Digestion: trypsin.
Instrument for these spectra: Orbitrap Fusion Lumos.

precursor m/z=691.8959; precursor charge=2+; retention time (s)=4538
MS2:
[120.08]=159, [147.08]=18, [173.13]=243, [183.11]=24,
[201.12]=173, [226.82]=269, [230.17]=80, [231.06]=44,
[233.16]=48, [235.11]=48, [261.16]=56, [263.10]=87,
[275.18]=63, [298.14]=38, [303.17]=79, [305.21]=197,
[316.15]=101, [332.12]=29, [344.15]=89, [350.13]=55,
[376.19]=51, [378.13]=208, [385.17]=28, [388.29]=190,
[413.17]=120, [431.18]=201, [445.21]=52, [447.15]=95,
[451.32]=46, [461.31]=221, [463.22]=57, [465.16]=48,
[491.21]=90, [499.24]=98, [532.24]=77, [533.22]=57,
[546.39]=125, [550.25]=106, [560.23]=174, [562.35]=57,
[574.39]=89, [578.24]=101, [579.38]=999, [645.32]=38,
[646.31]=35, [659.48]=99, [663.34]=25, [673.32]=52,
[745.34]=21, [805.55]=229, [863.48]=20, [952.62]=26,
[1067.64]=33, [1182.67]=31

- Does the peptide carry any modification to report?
  Yes, record a TMTpro tag on K8.

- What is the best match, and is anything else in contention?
  SLDDFLIK[TMTpro]Q (prob. 99%)

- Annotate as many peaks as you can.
  imm(F) (120.08), y1 (147.08), a2 (173.13), b2-H2O (183.11), b2 (201.12), internal DD (231.06), internal FL-CO (233.16), internal DF-CO (235.11), internal FL (261.16), internal DF (263.10), b3-H2O (298.14), whole tag (305.21), b3 (316.15), internal LDD (344.15), internal DFL (376.19), internal DDF (378.13), b4-H2O (413.17), b4 (431.18), internal LDDF (491.21), internal IK[TMTpro] (546.39), a5 (550.25), b5-H2O (560.23), y2-NH3 (562.35), b5 (578.24), y2 (579.38), internal LIK[TMTpro] (659.48), b6-H2O (673.32), y4 (805.55), y5 (952.62), y6 (1067.64), y7 (1182.67)

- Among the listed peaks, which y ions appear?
  y1, y2, y4, y5, y6 and y7.

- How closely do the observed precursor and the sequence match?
  The computed m/z is 691.8962; the error is therefore -0.4 ppm.

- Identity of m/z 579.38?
  You are looking at y2 at m/z 579.38, which corresponds to the last 2 residues (KQ), charge 1+.

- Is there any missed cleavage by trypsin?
  Missed cleavages: 1; C-terminal to K8.